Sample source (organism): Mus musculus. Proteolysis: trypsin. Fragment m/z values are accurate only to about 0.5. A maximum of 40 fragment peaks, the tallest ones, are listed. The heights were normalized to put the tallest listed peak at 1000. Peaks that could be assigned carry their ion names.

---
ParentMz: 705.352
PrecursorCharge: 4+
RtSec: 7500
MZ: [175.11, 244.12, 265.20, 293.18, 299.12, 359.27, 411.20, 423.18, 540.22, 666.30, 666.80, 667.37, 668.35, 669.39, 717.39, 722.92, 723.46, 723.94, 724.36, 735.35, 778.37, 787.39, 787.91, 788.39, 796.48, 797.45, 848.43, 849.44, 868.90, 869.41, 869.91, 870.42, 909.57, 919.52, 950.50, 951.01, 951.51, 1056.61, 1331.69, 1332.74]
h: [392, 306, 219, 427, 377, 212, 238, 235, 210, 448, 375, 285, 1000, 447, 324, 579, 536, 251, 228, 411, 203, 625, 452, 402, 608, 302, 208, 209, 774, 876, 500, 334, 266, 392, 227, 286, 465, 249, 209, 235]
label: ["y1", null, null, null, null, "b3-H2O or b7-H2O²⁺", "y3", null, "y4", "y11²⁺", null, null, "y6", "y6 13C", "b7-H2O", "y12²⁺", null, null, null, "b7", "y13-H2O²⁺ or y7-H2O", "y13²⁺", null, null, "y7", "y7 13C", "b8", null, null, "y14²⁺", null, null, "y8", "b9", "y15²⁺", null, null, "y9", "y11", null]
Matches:
1. FTKEAGTLAYYEIC[Carbamidomethyl]DFLKGAEVHR, 99%
Calculated mass: 2817.3796 Da
Matched intensity: 55%
Cleavages seen: 14 of 23
Protein's organism: Mus musculus
Precursor neutral mass: 2817.379 Da